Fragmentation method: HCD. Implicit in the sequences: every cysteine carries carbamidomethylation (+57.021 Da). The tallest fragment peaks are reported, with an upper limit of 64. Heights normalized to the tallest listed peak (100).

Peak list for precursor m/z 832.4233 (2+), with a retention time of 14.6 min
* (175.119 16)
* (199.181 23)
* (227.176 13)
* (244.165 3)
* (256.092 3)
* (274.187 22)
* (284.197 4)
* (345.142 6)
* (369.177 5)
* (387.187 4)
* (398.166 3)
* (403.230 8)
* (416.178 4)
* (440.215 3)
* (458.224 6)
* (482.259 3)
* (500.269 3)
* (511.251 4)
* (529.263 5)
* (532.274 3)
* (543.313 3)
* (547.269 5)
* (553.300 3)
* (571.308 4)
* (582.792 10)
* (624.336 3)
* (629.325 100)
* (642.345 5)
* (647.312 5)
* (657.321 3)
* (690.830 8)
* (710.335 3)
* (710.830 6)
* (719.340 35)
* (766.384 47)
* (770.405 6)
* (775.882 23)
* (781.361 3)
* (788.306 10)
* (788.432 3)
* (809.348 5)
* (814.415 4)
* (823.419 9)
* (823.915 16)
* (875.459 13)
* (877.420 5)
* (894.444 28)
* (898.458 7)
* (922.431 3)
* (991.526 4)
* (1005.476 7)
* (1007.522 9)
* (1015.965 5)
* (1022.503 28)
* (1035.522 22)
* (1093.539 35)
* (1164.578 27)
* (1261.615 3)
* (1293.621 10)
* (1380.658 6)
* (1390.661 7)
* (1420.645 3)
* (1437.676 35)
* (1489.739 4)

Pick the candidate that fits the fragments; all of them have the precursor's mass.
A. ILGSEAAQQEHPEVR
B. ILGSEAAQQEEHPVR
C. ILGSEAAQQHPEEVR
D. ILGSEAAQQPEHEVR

Option C.

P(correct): 99%
Interpreted peaks:
629.325,y5
766.384,y6
719.340,y13++
1437.676,y13
1093.539,y9
894.444,y7
1022.503,y8
1164.578,y10
199.181,a2
775.882,y14++
1035.522,b10
274.187,y2
175.119,y1
823.915,precursor-NH3++
227.176,b2
1293.621,y11
582.792,y10++
823.419,precursor-H2O++
1007.522,a10
690.830,y12++
403.230,y3
1390.661,b13
898.458,b9
1005.476,y8-NH3
770.405,b8
1380.658,y12
710.830,y13-NH3++
345.142,int. GSEA
877.420,y7-NH3
642.345,b7
647.312,y11++
547.269,y9++
571.308,b6
284.197,b3
387.187,int. LGSE
1489.739,b14
624.336,b7-H2O
553.300,b6-H2O
710.335,y13-H2O++
1261.615,b12
1420.645,y13-NH3
482.259,b5-H2O
532.274,y4
543.313,a6
500.269,b5